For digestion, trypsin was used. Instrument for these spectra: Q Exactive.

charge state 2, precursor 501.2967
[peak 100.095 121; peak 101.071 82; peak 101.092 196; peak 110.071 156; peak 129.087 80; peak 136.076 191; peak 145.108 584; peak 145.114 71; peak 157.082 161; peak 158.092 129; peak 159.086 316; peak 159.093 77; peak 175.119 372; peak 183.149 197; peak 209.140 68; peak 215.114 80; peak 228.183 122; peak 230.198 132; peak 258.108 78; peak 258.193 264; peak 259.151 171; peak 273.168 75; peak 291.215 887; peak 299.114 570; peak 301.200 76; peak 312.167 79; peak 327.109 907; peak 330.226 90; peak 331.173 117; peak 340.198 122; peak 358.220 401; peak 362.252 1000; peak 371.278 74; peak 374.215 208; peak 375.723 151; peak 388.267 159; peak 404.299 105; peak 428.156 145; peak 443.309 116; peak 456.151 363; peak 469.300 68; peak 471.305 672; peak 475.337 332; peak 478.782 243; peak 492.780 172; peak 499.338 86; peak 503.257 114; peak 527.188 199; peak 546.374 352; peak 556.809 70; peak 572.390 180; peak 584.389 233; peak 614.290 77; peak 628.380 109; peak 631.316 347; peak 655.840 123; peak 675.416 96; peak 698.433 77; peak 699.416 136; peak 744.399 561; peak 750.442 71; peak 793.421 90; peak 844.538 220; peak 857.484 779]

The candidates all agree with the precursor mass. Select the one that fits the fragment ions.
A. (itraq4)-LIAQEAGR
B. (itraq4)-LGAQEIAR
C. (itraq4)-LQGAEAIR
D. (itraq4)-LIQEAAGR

It is D, (itraq4)-LIQEAAGR.

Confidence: 98%
Assigned peaks:
y1	175.119
y4	374.215
y5	503.257
y6	631.316
y7	744.399
b1	258.193
b2	371.278
b3	499.338
b4	628.380
b5	699.416
y1-NH3	158.092
y2-NH3	215.114
y6-NH3	614.290
a1	230.198
precursor-NH3++	492.780
imm Q	101.071
tag ion	145.108